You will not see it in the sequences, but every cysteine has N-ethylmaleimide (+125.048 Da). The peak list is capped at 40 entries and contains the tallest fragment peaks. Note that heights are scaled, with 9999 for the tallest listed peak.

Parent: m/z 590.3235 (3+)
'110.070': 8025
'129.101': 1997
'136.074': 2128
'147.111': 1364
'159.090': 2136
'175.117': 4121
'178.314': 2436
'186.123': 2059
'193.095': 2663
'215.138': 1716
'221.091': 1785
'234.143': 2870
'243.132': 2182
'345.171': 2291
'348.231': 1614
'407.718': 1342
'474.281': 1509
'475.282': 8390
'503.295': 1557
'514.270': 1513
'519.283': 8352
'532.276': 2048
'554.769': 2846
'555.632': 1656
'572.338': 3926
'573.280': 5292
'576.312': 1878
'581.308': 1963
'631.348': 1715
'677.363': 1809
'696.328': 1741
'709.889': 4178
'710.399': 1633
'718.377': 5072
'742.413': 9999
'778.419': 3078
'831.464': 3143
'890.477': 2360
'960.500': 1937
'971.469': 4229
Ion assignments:
742.41 → y8
519.28 → y17+++
110.07 → immonium H
709.89 → y16++
175.12 → y1
778.42 → y17++
890.48 → b10
186.12 → a2
532.28 → y6
514.27 → b11++
Proposed sequence: NVHGGAIALGHPLAASGAR (good, 90%)
PTMs: none | Error: -0.3 ppm | Bonds covered: 6 of 18 | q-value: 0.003

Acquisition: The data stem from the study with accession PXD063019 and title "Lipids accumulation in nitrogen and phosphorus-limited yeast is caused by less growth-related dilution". The study covers Yarrowia lipolytica and Rhodotorula toruloides. Proteolytic enzyme: trypsin. Peptides were fragmented with HCD.